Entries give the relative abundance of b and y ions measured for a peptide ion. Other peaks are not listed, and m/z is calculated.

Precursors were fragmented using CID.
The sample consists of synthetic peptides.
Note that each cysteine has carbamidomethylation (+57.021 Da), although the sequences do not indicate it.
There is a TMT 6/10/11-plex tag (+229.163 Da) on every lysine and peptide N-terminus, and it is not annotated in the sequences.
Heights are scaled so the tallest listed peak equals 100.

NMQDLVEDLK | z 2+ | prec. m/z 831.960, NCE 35
• 376.276 : 23 (y1)
• 416.753 : 21 (y5(2+))
• 473.295 : 2 (y6(2+))
• 475.254 : 7 (b2)
• 489.360 : 9 (y2)
• 530.808 : 2 (y7(2+))
• 603.312 : 2 (b3)
• 604.387 : 55 (y3)
• 1059.534 : 100 (b7)
• 1060.609 : 71 (y7)
• 1174.561 : 4 (b8)
• 1287.645 : 7 (b9)
• 1319.708 : 10 (y9)

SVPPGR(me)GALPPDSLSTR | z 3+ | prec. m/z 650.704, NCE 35
• 317.202 : 7 (b1)
• 388.201 : 5 (y7(2+))
• 416.271 : 15 (b2)
• 419.261 : 6 (b6(2+))
• 436.727 : 12 (y8(2+))
• 447.772 : 2 (b7(2+))
• 476.283 : 2 (y4)
• 483.290 : 4 (b8(2+))
• 493.269 : 2 (y9(2+))
• 513.323 : 2 (b3)
• 539.832 : 18 (b9(2+))
• 563.315 : 65 (y5)
• 588.359 : 3 (b10(2+))
• 636.885 : 8 (b11(2+))
• 642.357 : 3 (y12(2+))
• 667.398 : 4 (b5)
• 678.342 : 2 (y6)
• 694.398 : 100 (b12(2+))
• 719.394 : 2 (y14(2+))
• 737.914 : 12 (b13(2+))
• 767.920 : 22 (y15(2+))
• 775.394 : 5 (y7)
• 794.456 : 8 (b14(2+))
• 817.455 : 8 (y16(2+))
• 837.972 : 6 (b15(2+))
• 872.447 : 21 (y8)
• 888.496 : 6 (b16(2+))
• 985.531 : 2 (y9)
• 1056.568 : 2 (y10)
• 1078.657 : 4 (b9)
• 1113.590 : 6 (y11)

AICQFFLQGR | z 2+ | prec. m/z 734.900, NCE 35
• 232.140 : 4 (y2)
• 301.207 : 61 (b1)
• 360.199 : 10 (y3)
• 384.214 : 2 (y6(2+))
• 414.291 : 48 (b2)
• 448.243 : 2 (y7(2+))
• 473.283 : 22 (y4)
• 574.322 : 19 (b3)
• 584.800 : 2 (y9(2+))
• 620.352 : 27 (y5)
• 702.381 : 68 (b4)
• 767.420 : 32 (y6)
• 849.449 : 65 (b5)
• 895.478 : 29 (y7)
• 996.517 : 79 (b6)
• 1055.509 : 100 (y8)
• 1109.602 : 58 (b7)
• 1168.593 : 76 (y9)
• 1237.660 : 28 (b8)
• 1294.682 : 18 (b9)

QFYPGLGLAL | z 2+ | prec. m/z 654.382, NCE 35
• 203.139 : 7 (y2)
• 373.245 : 14 (y4)
• 505.297 : 14 (b2)
• 668.361 : 100 (b3)
• 803.466 : 14 (y8)
• 935.519 : 36 (b6)
• 992.540 : 79 (b7)
• 1105.624 : 21 (b8)

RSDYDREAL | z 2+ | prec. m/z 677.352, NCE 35
• 332.182 : 2 (y3)
• 376.200 : 1 (b4(2+))
• 386.271 : 11 (b1)
• 433.714 : 15 (b5(2+))
• 441.204 : 1 (y7(2+))
• 473.303 : 6 (b2)
• 484.720 : 2 (y8(2+))
• 488.283 : 88 (y4)
• 511.764 : 28 (b6(2+))
• 576.286 : 34 (b7(2+))
• 588.330 : 100 (b3)
• 603.310 : 22 (y5)
• 611.804 : 65 (b8(2+))
• 751.394 : 3 (b4)
• 766.373 : 92 (y6)
• 866.421 : 82 (b5)
• 881.400 : 7 (y7)
• 968.432 : 16 (y8)